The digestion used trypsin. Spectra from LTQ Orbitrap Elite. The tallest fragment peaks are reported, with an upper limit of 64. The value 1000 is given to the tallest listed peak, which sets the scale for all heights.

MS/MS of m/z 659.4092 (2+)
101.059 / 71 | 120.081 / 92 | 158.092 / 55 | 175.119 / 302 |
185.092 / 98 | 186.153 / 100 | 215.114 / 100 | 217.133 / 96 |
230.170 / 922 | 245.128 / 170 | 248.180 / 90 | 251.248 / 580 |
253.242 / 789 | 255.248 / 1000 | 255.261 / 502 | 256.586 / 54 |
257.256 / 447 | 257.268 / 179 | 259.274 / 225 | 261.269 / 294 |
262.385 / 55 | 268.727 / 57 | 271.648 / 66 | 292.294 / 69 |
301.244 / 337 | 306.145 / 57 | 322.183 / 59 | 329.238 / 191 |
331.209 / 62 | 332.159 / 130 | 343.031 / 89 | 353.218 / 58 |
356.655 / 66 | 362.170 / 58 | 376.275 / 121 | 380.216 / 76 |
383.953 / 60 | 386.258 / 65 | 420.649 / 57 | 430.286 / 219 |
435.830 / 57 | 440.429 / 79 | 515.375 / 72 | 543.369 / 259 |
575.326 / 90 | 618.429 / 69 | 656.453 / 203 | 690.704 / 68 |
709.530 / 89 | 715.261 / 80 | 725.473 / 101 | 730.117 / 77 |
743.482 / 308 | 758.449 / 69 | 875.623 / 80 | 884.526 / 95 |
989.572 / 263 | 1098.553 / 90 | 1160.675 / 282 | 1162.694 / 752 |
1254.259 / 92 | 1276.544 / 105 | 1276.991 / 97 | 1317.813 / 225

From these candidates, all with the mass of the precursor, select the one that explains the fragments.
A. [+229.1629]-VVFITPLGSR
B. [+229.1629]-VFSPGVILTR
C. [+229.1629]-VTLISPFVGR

C = [+229.1629]-VTLISPFVGR. Compare the matched b and y ions: 3 for A, 3 for B and 9 for C.

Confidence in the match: 0.99
Fragment assignments:
120.081	imm. F
158.092	y1-NH3+
175.119	y1+
215.114	y2-NH3+
230.170	cleaved tag
301.244	a1+
329.238	b1+
331.209	y3+
332.159	internal SPF
430.286	b2+
515.375	a3+
543.369	b3+
575.326	y5+
656.453	b4+
725.473	b5-H2O+
743.482	b5+
989.572	y9+
1317.813	precursor+